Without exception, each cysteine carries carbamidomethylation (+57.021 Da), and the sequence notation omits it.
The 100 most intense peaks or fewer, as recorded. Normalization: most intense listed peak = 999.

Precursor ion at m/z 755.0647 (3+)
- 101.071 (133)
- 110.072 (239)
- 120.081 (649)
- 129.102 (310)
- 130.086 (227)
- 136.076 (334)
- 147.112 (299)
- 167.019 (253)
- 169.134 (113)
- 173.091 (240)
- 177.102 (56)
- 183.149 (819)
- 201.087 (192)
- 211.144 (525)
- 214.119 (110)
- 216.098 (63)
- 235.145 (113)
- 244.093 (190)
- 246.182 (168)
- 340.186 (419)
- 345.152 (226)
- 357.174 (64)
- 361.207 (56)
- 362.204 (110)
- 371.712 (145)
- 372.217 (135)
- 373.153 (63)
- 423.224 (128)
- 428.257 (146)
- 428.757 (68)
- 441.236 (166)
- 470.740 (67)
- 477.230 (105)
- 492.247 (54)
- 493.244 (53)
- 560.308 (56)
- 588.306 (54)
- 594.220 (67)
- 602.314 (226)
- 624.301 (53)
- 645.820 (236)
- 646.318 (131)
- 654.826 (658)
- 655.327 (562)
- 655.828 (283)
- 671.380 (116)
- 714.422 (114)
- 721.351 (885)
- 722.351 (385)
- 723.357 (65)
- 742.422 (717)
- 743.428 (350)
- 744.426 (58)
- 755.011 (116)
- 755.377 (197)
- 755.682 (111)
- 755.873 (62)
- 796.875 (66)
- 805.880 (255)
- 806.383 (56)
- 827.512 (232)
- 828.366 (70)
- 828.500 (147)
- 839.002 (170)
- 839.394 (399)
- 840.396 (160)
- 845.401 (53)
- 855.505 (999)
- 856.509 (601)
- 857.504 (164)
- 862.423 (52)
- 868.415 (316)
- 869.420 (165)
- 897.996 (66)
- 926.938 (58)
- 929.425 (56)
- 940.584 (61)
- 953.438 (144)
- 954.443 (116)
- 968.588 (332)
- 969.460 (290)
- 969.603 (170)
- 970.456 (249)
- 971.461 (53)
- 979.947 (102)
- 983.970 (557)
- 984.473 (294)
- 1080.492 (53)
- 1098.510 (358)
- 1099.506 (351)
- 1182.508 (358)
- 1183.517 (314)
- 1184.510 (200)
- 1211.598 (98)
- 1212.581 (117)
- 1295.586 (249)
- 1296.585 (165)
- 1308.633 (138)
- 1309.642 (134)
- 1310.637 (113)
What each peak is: b9 at 855.505, b8 at 742.422, b9 13C at 856.509, y7 at 839.394, y10 at 1182.508, b8 13C at 743.428, imm(Y) at 136.076, b10 at 968.588, y10 13C at 1183.517, y1-18 at 129.102, y1 at 147.112, y11 at 1295.586, a9 at 827.512, y1-17 at 130.086, y2 at 246.182, y11 13C at 1296.585, y7 13C at 840.396, b9^2 at 428.257, b8^2 at 371.712, y8 at 953.438, b8^2 13C at 372.217, b7 at 671.380, y8 13C at 954.443, a8 at 714.422, internal-AAA at 214.119, y8^2 at 477.230, b9^2 13C at 428.757, internal-PSYMD at 594.220, b8 13C2 at 744.426, y3 at 361.207, y4 at 492.247
Peptide call: TVRTAAAAIILN[Deamidated]NNPSYMDVK
P(correct): 85%
Other possibilities: TVRTAAAAIILNN[Deamidated]NPSYMDVK - 10%
Too few site-determining ions to place the modification firmly.
Chemical formula: C98H163N27O32S
Calculated monoisotopic mass: 2262.1678 Da
Precursor error: +2.0 ppm
Cleavages seen: 11 of 20
Taxon: Homo sapiens
Order not shown by the fragments: T1-A7, N12-N13, P15-Y17

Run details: Sampled organism(s): Homo sapiens. Sample details: method: Q Exactive, LC-MS/MS. Digestion protease: trypsin. Peptides were fragmented with HCD.